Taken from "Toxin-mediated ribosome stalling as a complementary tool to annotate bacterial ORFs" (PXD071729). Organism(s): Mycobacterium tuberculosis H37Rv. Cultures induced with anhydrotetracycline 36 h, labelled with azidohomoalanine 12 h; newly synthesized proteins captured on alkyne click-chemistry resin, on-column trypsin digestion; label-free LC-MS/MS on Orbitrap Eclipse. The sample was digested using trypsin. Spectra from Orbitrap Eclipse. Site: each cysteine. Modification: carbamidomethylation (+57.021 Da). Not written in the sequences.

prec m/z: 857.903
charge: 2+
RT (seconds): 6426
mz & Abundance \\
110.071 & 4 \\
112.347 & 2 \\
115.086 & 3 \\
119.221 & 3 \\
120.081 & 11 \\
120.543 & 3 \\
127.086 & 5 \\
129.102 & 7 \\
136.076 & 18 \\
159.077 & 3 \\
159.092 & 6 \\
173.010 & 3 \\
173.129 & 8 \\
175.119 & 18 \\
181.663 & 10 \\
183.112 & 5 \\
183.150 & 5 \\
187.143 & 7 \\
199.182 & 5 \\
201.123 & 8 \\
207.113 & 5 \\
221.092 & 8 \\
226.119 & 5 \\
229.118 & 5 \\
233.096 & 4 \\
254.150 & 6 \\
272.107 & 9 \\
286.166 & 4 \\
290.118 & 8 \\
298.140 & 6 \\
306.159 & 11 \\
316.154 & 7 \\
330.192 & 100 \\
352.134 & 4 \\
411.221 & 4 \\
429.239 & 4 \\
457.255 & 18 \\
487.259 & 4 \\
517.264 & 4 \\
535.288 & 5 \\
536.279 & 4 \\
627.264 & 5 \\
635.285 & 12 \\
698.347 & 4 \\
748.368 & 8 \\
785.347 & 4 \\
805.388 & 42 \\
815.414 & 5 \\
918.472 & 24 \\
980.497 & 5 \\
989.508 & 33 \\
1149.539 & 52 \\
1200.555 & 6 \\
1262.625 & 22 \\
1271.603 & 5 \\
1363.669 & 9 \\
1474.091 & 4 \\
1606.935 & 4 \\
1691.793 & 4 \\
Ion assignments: 175.12 [y1]; 306.16 [y2]; 635.29 [y5]; 748.37 [y6]; 805.39 [y7]; 918.47 [y8]; 989.51 [y9]; 1149.54 [y10]; 1262.63 [y11]; 1363.67 [y12]; 221.09 [b2]; 352.13 [b3]; 233.10 [internal-MT]; 272.11 [internal-GMT-H2O]; 290.12 [internal-GMT]; 136.08 [imm. Y]
Likeliest peptide: YGMTLCALGIAEEMR - almost certain
Monoisotopic mass: 1713.7888 Da
Share of listed intensity explained: 47%
Bond coverage: 11 of 14
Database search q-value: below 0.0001
From protein: Possible iron-regulated short-chain dehydrogenase/reductase (Rv3224, O05842)
Species: Mycobacterium tuberculosis
Measured neutral mass: 1713.791 Da
Order not fixed by the main ion series: Y1-G2, A11-E13